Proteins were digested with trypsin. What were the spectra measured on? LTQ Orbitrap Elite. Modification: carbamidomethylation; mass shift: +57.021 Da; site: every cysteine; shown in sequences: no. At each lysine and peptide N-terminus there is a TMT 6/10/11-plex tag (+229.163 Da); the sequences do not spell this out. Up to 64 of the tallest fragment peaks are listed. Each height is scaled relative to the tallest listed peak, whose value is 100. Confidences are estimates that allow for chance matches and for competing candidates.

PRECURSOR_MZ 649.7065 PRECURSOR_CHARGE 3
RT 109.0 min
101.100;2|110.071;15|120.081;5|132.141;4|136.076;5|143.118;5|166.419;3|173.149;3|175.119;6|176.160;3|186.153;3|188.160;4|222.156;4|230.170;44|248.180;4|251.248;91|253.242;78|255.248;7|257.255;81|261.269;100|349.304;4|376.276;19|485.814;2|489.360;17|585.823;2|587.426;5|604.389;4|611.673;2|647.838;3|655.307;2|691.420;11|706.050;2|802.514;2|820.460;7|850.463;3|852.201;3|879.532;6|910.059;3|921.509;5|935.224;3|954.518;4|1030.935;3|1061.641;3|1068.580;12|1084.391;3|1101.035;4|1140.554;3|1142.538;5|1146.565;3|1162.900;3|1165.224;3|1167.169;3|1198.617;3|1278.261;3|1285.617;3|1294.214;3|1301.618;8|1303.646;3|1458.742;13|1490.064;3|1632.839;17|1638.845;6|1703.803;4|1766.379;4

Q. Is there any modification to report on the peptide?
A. No, there is none to report.

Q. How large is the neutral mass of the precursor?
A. (m/z − 1.00728) × 3 = 1946.098 Da.

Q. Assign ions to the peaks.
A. 120.081 imm. F | 136.076 imm. Y | 230.170 cleaved tag | 376.276 y1 | 489.360 y2 | 587.426 b1 | 604.389 y3 | 691.420 y4 | 820.460 y5 | 879.532 b3 | 921.509 y6 | 1068.580 y7 | 1458.742 b8

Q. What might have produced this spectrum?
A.
1. KYEFTESDLK - high

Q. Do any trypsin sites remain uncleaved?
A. Missed sites: 1, after K1.

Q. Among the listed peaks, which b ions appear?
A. b1, b3 and b8.

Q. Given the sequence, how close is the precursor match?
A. The calculated m/z equals 649.7063; accordingly, the error equals +0.4 ppm.

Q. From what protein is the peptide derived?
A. Dynein heavy chain 1, cytosolic (MGAL_10B028898, A0A8B6BRE7), residues 2303 to 2312.